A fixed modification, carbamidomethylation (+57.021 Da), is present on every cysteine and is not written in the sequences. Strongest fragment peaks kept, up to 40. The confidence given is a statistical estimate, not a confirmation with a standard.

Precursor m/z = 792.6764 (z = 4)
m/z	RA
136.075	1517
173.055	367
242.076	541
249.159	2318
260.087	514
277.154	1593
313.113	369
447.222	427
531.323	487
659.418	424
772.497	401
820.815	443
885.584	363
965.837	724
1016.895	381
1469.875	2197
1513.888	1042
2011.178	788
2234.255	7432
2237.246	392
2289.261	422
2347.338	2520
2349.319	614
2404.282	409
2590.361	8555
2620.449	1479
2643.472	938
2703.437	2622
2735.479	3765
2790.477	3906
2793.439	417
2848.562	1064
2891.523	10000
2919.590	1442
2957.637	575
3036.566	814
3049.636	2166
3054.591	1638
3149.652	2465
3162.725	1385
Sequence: IYTSIGEDYDERVLPSITTEILKSVVAR
Reliability: highly likely
Elemental formula: C141H231N35O47 | Calculated monoisotopic mass: 3166.6762 Da | Mass error: +0.1 ppm | Cleavages seen: 13 of 27 | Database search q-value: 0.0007 | Protein match: Prohibitin 1 (Phb1, P67778) | Protein positions: 106-133 | Species: Mus musculus | Precursor neutral mass: 3166.676 Da | Residues the ladder does not order: G6-E7, Y9-D10, E11-L14, P15-E20, S24-R28
Fragment matches:
ion	m/z
Y immonium	136.08
a2	249.16
b2	277.15
b4-H2O	447.22
y5	531.32
y6	659.42
y7	772.50
y8	885.58
y14	1513.89
y18	2011.18
y20	2289.26
y21	2404.28
y23	2590.36
y24	2703.44
y25	2790.48
y26	2891.52
y27-H2O	3036.57
y27	3054.59

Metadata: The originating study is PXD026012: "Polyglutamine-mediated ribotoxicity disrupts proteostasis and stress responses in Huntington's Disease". The study covers Homo sapiens and Mus musculus. Experimental condition: method: HCD, Orbitrap MS/MS peak list (MaxQuant). Cleaved with trypsin. Fragments with a clear isotope pattern were recalculated as singly charged ions.